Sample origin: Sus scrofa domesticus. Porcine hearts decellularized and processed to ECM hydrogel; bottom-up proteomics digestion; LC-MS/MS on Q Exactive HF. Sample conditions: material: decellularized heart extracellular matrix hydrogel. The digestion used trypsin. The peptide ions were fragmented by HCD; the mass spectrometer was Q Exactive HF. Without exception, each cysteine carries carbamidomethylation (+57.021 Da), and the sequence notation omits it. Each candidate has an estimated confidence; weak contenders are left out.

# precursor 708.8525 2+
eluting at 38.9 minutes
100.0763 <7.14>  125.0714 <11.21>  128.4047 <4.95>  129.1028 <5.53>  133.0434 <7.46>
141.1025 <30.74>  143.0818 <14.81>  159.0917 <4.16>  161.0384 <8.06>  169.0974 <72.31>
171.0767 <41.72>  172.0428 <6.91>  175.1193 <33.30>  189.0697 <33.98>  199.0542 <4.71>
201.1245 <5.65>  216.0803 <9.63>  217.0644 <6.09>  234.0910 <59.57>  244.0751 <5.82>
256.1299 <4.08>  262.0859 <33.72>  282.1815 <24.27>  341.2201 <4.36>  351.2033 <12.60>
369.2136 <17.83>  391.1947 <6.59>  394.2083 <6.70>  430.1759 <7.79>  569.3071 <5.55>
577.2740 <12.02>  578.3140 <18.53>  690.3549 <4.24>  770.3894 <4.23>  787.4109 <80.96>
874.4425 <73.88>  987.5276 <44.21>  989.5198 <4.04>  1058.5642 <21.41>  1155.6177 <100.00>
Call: CTPALSPIWTDR
ID confidence: high
Molecular formula: C62H97N17O19S
Matched intensity: 79%
Bonds covered: 9 of 11
Neutral mass: 1415.690 Da
Stretches of unproven order: C1-T2, T10-D11
Peak labels: 175.12 = y1, 391.19 = y3, 577.27 = y4, 690.35 = y5, 787.41 = y6, 394.21 = y6(2+), 874.44 = y7, 987.53 = y8, 1058.56 = y9, 1155.62 = y10, 578.31 = y10(2+), 262.09 = b2, 430.18 = b4, 770.39 = y6-NH3, 569.31 = y10-H2O(2+), 244.08 = b2-H2O, 133.04 = a1, 234.09 = a2, 141.10 = internal PA-CO, 169.10 = internal PA, 201.12 = internal LS, 282.18 = internal PAL, 369.21 = internal PALS, 159.09 = Imm-W